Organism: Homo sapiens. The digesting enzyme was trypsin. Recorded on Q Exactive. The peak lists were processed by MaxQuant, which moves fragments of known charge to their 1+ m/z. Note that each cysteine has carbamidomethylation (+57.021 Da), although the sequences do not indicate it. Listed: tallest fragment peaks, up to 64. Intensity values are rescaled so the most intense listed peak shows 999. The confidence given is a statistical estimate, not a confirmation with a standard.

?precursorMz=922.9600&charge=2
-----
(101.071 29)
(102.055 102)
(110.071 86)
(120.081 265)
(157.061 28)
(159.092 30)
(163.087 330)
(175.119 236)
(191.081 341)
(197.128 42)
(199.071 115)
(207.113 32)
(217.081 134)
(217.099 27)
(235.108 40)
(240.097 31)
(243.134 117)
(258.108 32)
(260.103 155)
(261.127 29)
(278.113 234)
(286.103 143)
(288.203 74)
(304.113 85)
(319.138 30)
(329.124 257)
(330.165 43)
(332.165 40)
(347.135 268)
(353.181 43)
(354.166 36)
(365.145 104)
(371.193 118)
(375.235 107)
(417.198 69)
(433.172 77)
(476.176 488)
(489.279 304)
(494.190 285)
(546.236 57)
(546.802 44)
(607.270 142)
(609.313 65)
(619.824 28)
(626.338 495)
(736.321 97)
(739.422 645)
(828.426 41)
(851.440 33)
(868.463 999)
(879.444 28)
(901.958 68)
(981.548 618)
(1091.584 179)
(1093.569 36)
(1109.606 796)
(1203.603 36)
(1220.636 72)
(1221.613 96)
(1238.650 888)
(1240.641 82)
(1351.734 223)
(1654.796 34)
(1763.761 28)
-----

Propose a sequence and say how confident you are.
{"(carb)-FSSELEQIELHNSIR": "fairly confident"}

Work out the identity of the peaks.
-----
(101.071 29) Imm-Q
(102.055 102) Imm-E
(110.071 86) Imm-H
(120.081 265) Imm-F
(157.061 28) ?
(159.092 30) ?
(163.087 330) a1
(175.119 236) y1
(191.081 341) b1
(197.128 42) ?
(199.071 115) int SE-H2O
(207.113 32) ?
(217.081 134) int SE
(217.099 27) ?
(235.108 40) ?
(240.097 31) int EQ-H2O
(243.134 117) int EL
(258.108 32) int EQ
(260.103 155) b2-H2O
(261.127 29) ?
(278.113 234) b2
(286.103 143) int SSE-H2O
(288.203 74) y2
(304.113 85) int SSE
(319.138 30) ?
(329.124 257) ?
(330.165 43) int SEL
(332.165 40) ?
(347.135 268) b3-H2O
(353.181 43) int LEQ-H2O
(354.166 36) ?
(365.145 104) b3
(371.193 118) int LEQ
(375.235 107) y3
(417.198 69) int SSEL
(433.172 77) ?
(476.176 488) b4-H2O
(489.279 304) y4
(494.190 285) b4
(546.236 57) ?
(546.802 44) ?
(607.270 142) b5
(609.313 65) y5-NH3
(619.824 28) y10++
(626.338 495) y5
(736.321 97) b6
(739.422 645) y6
(828.426 41) ?
(851.440 33) y7-NH3
(868.463 999) y7
(879.444 28) ?
(901.958 68) ?
(981.548 618) y8
(1091.584 179) ?
(1093.569 36) ?
(1109.606 796) y9
(1203.603 36) ?
(1220.636 72) y10-H2O
(1221.613 96) y10-NH3
(1238.650 888) y10
(1240.641 82) ?
(1351.734 223) y11
(1654.796 34) ?
(1763.761 28) ?
-----

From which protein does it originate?
Translation machinery-associated protein 16 (TMA16, Q96EY4), residues 85 to 99.